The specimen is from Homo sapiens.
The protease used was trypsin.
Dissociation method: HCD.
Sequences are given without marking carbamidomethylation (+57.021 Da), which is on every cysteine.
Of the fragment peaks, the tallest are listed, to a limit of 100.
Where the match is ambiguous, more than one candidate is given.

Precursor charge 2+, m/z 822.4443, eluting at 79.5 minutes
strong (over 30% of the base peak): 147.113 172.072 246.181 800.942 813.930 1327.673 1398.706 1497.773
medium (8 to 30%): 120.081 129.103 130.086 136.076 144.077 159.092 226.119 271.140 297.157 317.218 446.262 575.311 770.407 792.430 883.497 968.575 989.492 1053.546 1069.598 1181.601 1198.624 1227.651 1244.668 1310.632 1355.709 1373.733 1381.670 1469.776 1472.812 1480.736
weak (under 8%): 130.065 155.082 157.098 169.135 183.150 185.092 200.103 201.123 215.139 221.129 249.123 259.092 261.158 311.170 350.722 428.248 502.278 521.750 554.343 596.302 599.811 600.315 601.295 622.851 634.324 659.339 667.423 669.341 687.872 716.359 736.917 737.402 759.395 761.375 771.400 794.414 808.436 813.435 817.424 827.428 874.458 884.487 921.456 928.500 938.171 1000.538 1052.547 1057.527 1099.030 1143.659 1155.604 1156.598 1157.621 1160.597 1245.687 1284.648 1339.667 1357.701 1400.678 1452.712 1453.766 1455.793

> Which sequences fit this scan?
[Carbamyl]-QVETLRLWEEAVK (firm)

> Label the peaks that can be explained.
y(1)-H2O (129.103); y(1)-NH3 (130.086); a(1) (144.077); y(1) (147.113); imm(W) (159.092); b(1) (172.072); internal-TL (215.139); y(2) (246.181); internal-EE (259.092); b(2) (271.140); y(3) (317.218); y(4)-H2O (428.248); y(4) (446.262); y(5) (575.311); b(5)-H2O (596.302); b(9)++ (599.811); y(10)++ (622.851); y(12)++ (736.917); y(6) (761.375); b(6) (770.407); precursor-H2O++ (813.435); precursor-NH3++ (813.930); y(7) (874.458); b(7) (883.497); b(8)-NH3 (1052.547); b(8) (1069.598); y(9) (1143.659); b(9)-NH3 (1181.601); b(9) (1198.624); y(10)-NH3 (1227.651); b(10)-NH3 (1310.632); b(10) (1327.673); y(11)-H2O (1355.709); y(11) (1373.733); b(11)-NH3 (1381.670); b(11) (1398.706); y(12)-NH3 (1455.793); a(12) (1469.776); y(12) (1472.812); b(12)-NH3 (1480.736); b(12) (1497.773)

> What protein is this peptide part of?
Vascular endothelial zinc finger 1 (VEZF1, Q14119), residues 363 to 375.

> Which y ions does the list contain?
y1, y2, y3, y4, y5, y6, y7, y9, y10, y11 and y12.

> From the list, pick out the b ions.
b1, b2, b6, b7, b8, b9, b10, b11 and b12.